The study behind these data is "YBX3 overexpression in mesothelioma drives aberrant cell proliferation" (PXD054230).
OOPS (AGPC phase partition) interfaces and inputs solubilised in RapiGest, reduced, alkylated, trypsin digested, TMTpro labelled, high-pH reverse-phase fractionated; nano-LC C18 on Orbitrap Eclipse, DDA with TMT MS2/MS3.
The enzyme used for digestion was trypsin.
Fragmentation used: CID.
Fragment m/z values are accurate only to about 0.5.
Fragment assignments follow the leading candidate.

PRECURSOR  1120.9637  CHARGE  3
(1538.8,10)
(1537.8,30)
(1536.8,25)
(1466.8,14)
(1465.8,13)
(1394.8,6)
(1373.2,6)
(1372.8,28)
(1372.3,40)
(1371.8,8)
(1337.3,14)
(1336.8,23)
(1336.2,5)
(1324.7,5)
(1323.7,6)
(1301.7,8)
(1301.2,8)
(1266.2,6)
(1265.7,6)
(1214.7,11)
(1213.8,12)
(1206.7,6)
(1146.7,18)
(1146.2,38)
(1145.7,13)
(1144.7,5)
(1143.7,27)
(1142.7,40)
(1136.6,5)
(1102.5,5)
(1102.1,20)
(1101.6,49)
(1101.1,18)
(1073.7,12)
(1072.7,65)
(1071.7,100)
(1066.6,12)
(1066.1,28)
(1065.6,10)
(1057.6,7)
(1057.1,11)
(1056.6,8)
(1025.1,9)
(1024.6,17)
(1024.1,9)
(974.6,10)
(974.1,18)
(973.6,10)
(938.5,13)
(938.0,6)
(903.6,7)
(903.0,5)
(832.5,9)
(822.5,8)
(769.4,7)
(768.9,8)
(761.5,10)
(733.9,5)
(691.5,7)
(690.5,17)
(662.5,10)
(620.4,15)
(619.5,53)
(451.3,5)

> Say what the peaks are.
451.3 = y1, 619.5 = y3, 690.5 = y4, 761.5 = y5, 832.5 = y6, 903.6 = y7, 974.6 = y8, 1071.7 = y9, 1142.7 = y10, 1213.8 = y11, 822.5 = b5, 1323.7 = b10, 662.5 = b10(2+), 1394.8 = b11, 1465.8 = b12, 1536.8 = b13, 768.9 = b13(2+), 938.0 = b17(2+), 973.6 = b18(2+), 1024.1 = b19(2+), 1145.7 = b22(2+), 1336.2 = b27(2+), 1371.8 = b28(2+), 1206.7 = b9-H2O, 1065.6 = b20-H2O(2+), 1101.1 = b21-H2O(2+), 1136.6 = b22-H2O(2+), 620.4 = y3 13C, 691.5 = y4 13C, 1072.7 = y9 13C, 1143.7 = y10 13C, 1214.7 = y11 13C, 1324.7 = b10 13C, 1466.8 = b12 13C

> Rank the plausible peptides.
1. [TMTpro]-AFLADPSAFVAAAPVAAATTAAPAAAAAPAK[TMTpro], near certain

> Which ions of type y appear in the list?
y1, y3, y4, y5, y6, y7, y8, y9, y10 and y11.